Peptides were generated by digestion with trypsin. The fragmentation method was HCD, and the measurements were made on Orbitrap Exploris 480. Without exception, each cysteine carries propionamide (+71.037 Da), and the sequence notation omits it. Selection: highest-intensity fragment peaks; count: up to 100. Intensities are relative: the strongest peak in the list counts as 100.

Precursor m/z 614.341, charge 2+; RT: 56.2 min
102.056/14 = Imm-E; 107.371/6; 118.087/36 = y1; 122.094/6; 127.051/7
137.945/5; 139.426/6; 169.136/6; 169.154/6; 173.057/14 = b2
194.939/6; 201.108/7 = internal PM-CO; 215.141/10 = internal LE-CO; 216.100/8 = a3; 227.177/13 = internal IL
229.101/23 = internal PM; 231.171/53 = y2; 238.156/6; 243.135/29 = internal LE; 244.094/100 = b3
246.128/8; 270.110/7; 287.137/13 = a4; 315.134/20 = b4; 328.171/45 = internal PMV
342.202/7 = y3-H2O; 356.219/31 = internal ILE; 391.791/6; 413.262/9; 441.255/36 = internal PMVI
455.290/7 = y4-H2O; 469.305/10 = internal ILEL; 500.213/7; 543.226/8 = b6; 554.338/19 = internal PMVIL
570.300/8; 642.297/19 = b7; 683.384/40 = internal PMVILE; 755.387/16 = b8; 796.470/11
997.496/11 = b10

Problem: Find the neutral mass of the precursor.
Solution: The m/z less the proton mass (1.00728), all multiplied by 2, is 1226.667 Da.

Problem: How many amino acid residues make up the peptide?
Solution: Residues: 12.

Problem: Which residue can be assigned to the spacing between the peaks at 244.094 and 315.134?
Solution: Spacing 71.040 -> alanine (A), residue mass 71.037.

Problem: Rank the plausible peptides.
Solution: GDAAPMVILELV - 0.99

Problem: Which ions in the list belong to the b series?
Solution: b2, b3, b4, b6, b7, b8 and b10.

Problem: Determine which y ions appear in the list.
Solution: y1 and y2.

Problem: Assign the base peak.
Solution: m/z 244.094 is assigned as b3, that is, the first 3 residues (GDA), charge 1+.